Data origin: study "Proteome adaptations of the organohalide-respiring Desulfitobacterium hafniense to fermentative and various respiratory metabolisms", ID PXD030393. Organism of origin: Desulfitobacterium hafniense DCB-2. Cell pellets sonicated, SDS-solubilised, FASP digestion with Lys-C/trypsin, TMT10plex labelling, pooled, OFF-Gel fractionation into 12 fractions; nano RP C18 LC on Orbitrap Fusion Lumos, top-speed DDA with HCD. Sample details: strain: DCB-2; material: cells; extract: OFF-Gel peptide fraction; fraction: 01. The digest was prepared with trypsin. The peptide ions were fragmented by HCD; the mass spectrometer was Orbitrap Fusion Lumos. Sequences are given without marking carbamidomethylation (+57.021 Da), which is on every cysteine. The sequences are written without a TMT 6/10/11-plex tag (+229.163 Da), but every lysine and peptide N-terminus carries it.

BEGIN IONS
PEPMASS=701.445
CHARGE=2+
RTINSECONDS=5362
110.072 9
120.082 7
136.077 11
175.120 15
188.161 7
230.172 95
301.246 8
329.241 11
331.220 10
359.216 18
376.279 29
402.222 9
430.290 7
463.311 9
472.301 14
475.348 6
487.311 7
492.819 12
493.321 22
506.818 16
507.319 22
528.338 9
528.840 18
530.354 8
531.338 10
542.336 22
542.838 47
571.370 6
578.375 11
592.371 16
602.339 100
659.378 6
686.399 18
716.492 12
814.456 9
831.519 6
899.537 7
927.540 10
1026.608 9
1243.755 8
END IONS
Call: ELVDAGLVK, probability 99%
Share of listed intensity explained: 36%
Backbone bonds with an ion: 7 of 8
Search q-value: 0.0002
From protein: Transcriptional regulator, ArsR family (Dhaf_1200, B8G143)
Location: 60-68
Protein's organism: Desulfitobacterium hafniense
Observed mass: 1400.875 Da
Order not fixed by the main ion series: A5-G6
Marked peaks:
mz,ion
230.172,cleaved tag
331.220,a1
359.216,b1
376.279,y1
472.301,b2
475.348,y2
571.370,b3
686.399,b4
716.492,y5
814.456,b6
831.519,y6
927.540,b7
1026.608,b8